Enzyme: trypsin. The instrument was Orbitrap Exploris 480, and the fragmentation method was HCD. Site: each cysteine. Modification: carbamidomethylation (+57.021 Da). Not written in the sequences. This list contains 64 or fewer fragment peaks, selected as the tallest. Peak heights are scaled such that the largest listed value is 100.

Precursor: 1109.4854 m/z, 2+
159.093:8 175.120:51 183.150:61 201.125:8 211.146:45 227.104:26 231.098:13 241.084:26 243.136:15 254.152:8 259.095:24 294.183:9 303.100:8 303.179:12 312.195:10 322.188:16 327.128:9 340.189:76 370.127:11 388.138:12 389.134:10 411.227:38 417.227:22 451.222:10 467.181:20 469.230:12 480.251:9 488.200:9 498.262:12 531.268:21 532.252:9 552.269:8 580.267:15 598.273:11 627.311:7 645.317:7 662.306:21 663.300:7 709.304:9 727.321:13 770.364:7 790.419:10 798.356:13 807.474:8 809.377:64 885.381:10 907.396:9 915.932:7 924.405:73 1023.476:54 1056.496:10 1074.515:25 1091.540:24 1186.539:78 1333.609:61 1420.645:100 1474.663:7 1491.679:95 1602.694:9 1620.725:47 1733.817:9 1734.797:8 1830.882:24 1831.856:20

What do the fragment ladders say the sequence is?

Precursor m/z 1109.4854 at 2+ works out to 2216.956 Da neutral mass.

With water plus a proton (19.018) as the starting point, the y ladder from the C-terminus reads:
y1 175.120: +156.102 = R
y2 303.179: +128.059 = Q
y3 417.227: +114.048 = N
y4 531.268: +114.041 = N
y5 662.306: +131.038 = M
y6 809.377: +147.071 = F
y7 924.405: +115.028 = D
y8 1023.476: +99.071 = V
y9 1186.539: +163.063 = Y
y10 1333.609: +147.070 = F
y11 1420.645: +87.036 = S
y12 1491.679: +71.034 = A
y13 1620.725: +129.046 = E
y14 1733.817: +113.092 = L/I
Beyond the last y ion, up to the whole peptide (MH+): 484.15 = an unresolved gap

b ions in order from the N-terminus, measured from a proton (1.007):
b2 259.095: +258.088 = a gap consistent with E + E
b3 388.138: +129.043 = E
b5 598.273: +210.135 = a gap, perhaps L/I + P
b6 727.321: +129.048 = E
b7 798.356: +71.035 = A
b8 885.381: +87.025 = S

b 388.138 plus y 1733.817 differs from the neutral mass plus two protons by 97.02 = P

Combined: [258.088 Da]EPLEASFYVDFMNNQR. These steps give only the mass of each gap. Mass does not tell L from I, so L stands for either.

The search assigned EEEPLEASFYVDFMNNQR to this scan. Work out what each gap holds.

EE accounts for the 258.088 gap (calc. 258.085).
Its calculated mass is 2216.968 Da, and the precursor gives 2216.956.

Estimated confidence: 90%
Interpreted peaks:
1420.645 → y11
1491.679 → y12
1186.539 → y9
340.189 → internal EPL
924.405 → y7
809.377 → y6
1333.609 → y10
183.150 → internal PL-28
1023.476 → y8
175.120 → y1
1620.725 → y13
211.146 → internal PL
411.227 → internal PLEA
227.104 → internal EP
241.084 → b2-18
259.095 → b2
417.227 → y3
662.306 → y5
531.268 → y4
467.181 → b4-18
580.267 → b5-18
243.136 → internal LE
727.321 → b6
231.098 → a2
798.356 → b7
388.138 → b3
469.230 → internal EEPL
498.262 → internal PLEAS
303.179 → y2
598.273 → b5
370.127 → b3-18
885.381 → b8
1602.694 → y13-18
1733.817 → y14
709.304 → b6-18
915.932 → y15^2
770.364 → a7
1474.663 → y12-17